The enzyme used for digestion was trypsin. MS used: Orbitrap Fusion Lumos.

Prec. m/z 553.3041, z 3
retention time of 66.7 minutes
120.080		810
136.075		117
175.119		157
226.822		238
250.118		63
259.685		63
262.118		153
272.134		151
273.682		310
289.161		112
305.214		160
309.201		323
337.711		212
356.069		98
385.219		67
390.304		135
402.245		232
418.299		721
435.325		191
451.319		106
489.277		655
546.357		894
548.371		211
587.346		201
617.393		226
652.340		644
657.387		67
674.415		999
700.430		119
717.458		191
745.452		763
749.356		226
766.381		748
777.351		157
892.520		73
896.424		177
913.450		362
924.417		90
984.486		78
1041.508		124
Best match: (tmtpro)-LQAGAFNYSLNR
ID confidence: confident, 99%
Monoisotopic mass: 1656.8908 Da
Share of listed intensity explained: 79%
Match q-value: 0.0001
Measured neutral mass: 1656.890 Da
Residues the ladder does not order: none
Fragment matches: {"175.119": "y(1)+", "289.161": "y(2)+", "402.245": "y(3)+", "489.277": "y(4)+", "652.340": "y(5)+", "766.381": "y(6)+", "913.450": "y(7)+", "984.486": "y(8)+", "1041.508": "y(9)+", "418.299": "b(1)+", "546.357": "b(2)+", "617.393": "b(3)+", "674.415": "b(4)+", "745.452": "b(5)+", "892.520": "b(6)+", "272.134": "y(2)-NH3+", "385.219": "y(3)-NH3+", "749.356": "y(6)-NH3+", "896.424": "y(7)-NH3+", "657.387": "b(4)-NH3+", "390.304": "a(1)+", "717.458": "a(5)+", "262.118": "int FN", "120.080": "immonium F", "136.075": "immonium Y", "305.214": "intact tag"}